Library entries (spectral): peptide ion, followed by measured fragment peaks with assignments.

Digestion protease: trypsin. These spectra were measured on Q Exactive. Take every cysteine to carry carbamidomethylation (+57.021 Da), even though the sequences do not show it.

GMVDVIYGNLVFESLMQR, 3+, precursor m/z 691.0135
147.113 <9.5>
159.076 <6.2>
159.091 <8.8>
161.074 <24.5> = a(2)
171.113 <7.6>
173.130 <35.2>
175.119 <45.2> = y(1)
177.102 <25.6>
178.052 <5.2>
189.069 <23.6> = b(2)
201.125 <32.2>
205.098 <20.0>
210.026 <39.5>
211.144 <6.3>
213.089 <5.0>
215.102 <6.2>
217.137 <8.6>
229.118 <8.7>
249.123 <5.8>
272.127 <6.5>
288.203 <6.5>
314.173 <7.2> = internal VDV
314.207 <8.5>
316.006 <8.5>
326.151 <6.9>
335.136 <9.9> = internal YGN
338.183 <29.7>
343.163 <6.6>
403.169 <17.0> = b(4)
413.268 <7.3>
434.220 <18.5> = y(3)
445.248 <7.2>
448.222 <6.3> = internal IYGN
474.239 <6.3>
502.243 <9.4>
503.299 <6.3>
547.304 <7.3> = y(4)
562.779 <6.8>
618.318 <16.0>
631.358 <6.8>
632.348 <7.3>
634.338 <54.5> = y(5)
688.373 <16.3>
731.408 <8.3>
753.379 <6.8>
763.378 <47.3> = y(6)
765.403 <7.7>
769.363 <7.1>
844.492 <8.5>
873.465 <13.8>
874.456 <31.2>
893.423 <7.6> = y(7)-17
903.495 <18.4>
910.448 <100.0> = y(7)
953.970 <18.8>
954.456 <6.7>
957.523 <9.4>
979.458 <8.4>
991.555 <21.2>
1009.516 <27.0> = y(8)
1062.522 <9.8> = b(10)
1070.058 <9.0>
1190.656 <7.7>
1293.666 <9.1> = y(11)
Posterior probability: 0.99

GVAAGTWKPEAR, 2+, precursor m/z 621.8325
86.097 <5.9>
110.072 <2.4>
129.103 <56.8> = a(2)
143.082 <2.1> = internal AA
147.113 <2.5>
157.097 <32.1> = b(2)
175.119 <18.1> = y(1)
176.020 <3.0>
178.054 <7.3>
183.114 <7.7>
210.026 <35.5>
212.023 <6.1>
228.112 <2.3>
228.135 <52.1> = b(3)
241.998 <7.5>
245.994 <9.9>
246.157 <34.5> = y(2)
249.989 <4.8>
254.152 <2.4>
265.014 <2.3>
267.997 <3.8>
271.178 <5.3> = a(4)
281.960 <5.8>
285.157 <2.8>
299.173 <6.5> = b(4)
299.972 <3.1>
315.184 <5.9> = internal WK
326.519 <9.8>
328.200 <3.2>
341.977 <2.1>
350.977 <8.9>
370.956 <2.6>
393.717 <2.9> = y(6)^2+
395.474 <4.9>
395.982 <2.2>
429.247 <2.4> = a(6)
439.231 <5.4> = b(6)-18
444.242 <6.6> = y(7)^2+
457.244 <2.7> = b(6)
463.746 <2.5> = y(8)-18^2+
472.252 <50.8> = y(4)
489.245 <2.3>
490.979 <5.8>
499.267 <5.4>
506.273 <100.0>
508.271 <25.5> = y(9)^2+
528.929 <5.4>
529.928 <31.0>
534.784 <11.3> = b(11)^2+
543.790 <40.1> = y(10)^2+
597.331 <2.8>
600.348 <27.1> = y(5)
612.833 <17.8> = prec-18^2+
625.314 <5.3> = b(7)-18
760.400 <2.1>
761.407 <2.6>
786.428 <31.7> = y(6)
818.340 <4.5>
887.472 <17.2> = y(7)
926.484 <3.1> = y(8)-18
944.497 <52.4> = y(8)
997.515 <7.2> = b(10)
1015.535 <22.7> = y(9)
1086.575 <20.5> = y(10)
Posterior probability: 0.99

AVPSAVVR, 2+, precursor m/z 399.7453
57.071 <1.9>
70.066 <71.9> = Imm-P
70.468 <1.2>
71.087 <2.2>
72.082 <18.3> = Imm-V
84.082 <1.4>
86.097 <16.8>
87.080 <2.5>
110.072 <1.3>
112.088 <1.9> = Imm-R-17
128.108 <1.1>
131.118 <1.5>
143.119 <46.3> = a(2)
157.098 <8.8> = internal PS-28
171.114 <14.2> = b(2)
175.120 <7.6> = y(1)
185.093 <9.9> = internal PS
199.074 <2.6>
238.120 <2.0> = internal PSA-18
242.150 <1.8>
256.130 <2.8> = internal PSA
257.162 <1.9> = y(2)-17
268.137 <1.2>
274.189 <2.1> = y(2)
284.121 <1.3>
305.688 <1.9> = y(6)-18^2+
314.694 <100.0> = y(6)^2+
327.203 <1.3> = a(4)
355.196 <2.4> = b(4)
360.157 <2.3>
360.652 <2.3>
369.161 <1.3>
373.257 <3.6> = y(3)
381.663 <1.6>
390.174 <2.8>
390.670 <2.4>
444.295 <19.4> = y(4)
513.312 <1.6> = y(5)-18
531.327 <39.1> = y(5)
541.314 <3.3>
558.359 <1.9>
628.381 <36.3> = y(6)
669.391 <1.0>
Posterior probability: 0.99

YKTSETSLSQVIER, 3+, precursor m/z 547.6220
120.081 <59.5>
129.103 <100.0>
136.076 <23.6> = Imm-Y
141.066 <12.2>
147.113 <21.6>
169.062 <11.6>
173.128 <23.1>
175.120 <65.0> = y(1)
176.021 <10.6>
178.054 <46.4>
185.166 <9.1>
186.088 <42.5>
189.088 <9.0>
201.087 <12.2>
201.124 <11.1>
209.105 <11.1>
210.026 <79.9>
211.011 <9.9>
216.098 <22.7>
220.927 <44.5>
226.119 <27.0>
233.165 <11.2>
234.025 <10.2>
249.989 <12.2>
268.000 <22.1>
281.962 <23.7>
296.928 <25.9>
298.923 <10.6>
299.972 <21.3>
303.036 <9.1>
304.164 <25.2> = y(2)
325.189 <35.5>
336.010 <7.9>
361.223 <10.7>
373.210 <45.6>
390.185 <7.8> = b(7)-18^2+
417.248 <89.5> = y(3)
450.761 <8.8>
490.263 <42.9>
516.318 <99.5> = y(4)
529.947 <12.0>
589.331 <37.3>
601.789 <12.3>
627.353 <22.9> = y(5)-17
628.304 <9.2>
633.318 <42.7>
644.377 <59.4> = y(5)
702.416 <19.3>
714.385 <11.7> = y(6)-17
729.373 <10.3>
731.408 <95.4> = y(6)
740.432 <10.9>
779.361 <23.8> = b(7)-18
780.383 <49.1>
781.396 <9.7>
797.379 <27.3> = b(7)
803.474 <10.0>
851.388 <12.1>
900.519 <10.7>
910.457 <7.8> = b(8)
931.535 <8.5> = y(8)
938.539 <8.6>
964.465 <10.4>
1065.520 <28.5>
Posterior probability: 0.99